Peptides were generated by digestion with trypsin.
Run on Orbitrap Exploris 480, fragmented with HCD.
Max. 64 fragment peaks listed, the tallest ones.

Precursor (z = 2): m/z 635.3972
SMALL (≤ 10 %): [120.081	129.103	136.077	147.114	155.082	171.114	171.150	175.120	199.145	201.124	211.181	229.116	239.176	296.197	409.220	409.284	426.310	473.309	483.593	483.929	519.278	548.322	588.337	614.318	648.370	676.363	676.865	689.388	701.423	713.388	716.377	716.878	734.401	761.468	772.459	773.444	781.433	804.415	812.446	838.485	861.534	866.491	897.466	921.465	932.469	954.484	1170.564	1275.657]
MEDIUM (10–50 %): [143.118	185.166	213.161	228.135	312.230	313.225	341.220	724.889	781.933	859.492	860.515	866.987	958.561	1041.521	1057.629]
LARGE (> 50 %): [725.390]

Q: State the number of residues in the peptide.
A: Number of residues: 12.

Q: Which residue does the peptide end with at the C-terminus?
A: Residue: lysine (K).

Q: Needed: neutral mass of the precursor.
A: Subtract 1.00728 from the m/z and multiply the result by 2: 1268.780 Da.

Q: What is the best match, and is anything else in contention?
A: IVVVSAIDNLVK [near certain, 99%]

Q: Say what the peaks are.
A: b2 213.161; y8 859.492; y10 1057.629; a2 185.166; y9 958.561; b3 312.230; y7 772.459; y6 701.423; y5 588.337; y4 473.309; y1-18 129.103; y1 147.114